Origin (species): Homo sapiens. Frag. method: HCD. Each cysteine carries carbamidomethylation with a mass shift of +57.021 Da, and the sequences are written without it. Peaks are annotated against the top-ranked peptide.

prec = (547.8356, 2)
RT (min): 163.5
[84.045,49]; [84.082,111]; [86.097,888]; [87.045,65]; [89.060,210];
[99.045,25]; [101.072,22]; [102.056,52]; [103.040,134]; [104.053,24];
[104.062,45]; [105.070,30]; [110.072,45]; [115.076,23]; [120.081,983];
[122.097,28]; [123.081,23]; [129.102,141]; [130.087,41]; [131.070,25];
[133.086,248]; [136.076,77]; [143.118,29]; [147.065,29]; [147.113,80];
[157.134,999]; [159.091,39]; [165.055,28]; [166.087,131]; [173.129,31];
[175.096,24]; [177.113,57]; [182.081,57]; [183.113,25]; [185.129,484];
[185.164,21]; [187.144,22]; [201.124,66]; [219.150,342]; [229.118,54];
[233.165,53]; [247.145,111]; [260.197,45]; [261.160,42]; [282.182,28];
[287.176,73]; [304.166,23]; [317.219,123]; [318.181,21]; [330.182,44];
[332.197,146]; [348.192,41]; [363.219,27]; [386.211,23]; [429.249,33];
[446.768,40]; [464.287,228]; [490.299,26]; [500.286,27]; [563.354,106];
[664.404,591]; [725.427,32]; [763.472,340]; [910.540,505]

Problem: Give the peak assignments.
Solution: 147.113 is y1 | 260.197 is y2 | 317.219 is y3 | 464.287 is y4 | 563.354 is y5 | 282.182 is y5++ | 664.404 is y6 | 763.472 is y7 | 910.540 is y8 | 185.129 is b2 | 332.197 is b3 | 129.102 is y1-H2O | 130.087 is y1-NH3 | 446.768 is y8-H2O++ | 157.134 is a2 | 173.129 is VT-CO internal | 183.113 is VT-H2O internal | 201.124 is VT internal | 219.150 is FV-CO internal | 233.165 is LF-CO internal | 247.145 is FV internal | 261.160 is LF internal | 304.166 is VFG internal | 318.181 is FGL internal | 330.182 is FVT-H2O internal | 348.192 is FVT internal | 84.082 is imm K-NH3 | 86.097 is imm L/I | 120.081 is imm F

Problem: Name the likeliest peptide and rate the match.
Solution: ALFVTVFGLK, probability 0.99

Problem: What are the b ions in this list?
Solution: b2 and b3.

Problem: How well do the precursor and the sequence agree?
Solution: Calculated m/z: 547.8341; error: +2.8 ppm.

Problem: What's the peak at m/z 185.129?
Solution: Identity of m/z 185.129: b2 - the first 2 residues (AL), charge 1+.

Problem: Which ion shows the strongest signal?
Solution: m/z 157.134: a2, the first 2 residues (AL), charge 1+, minus CO.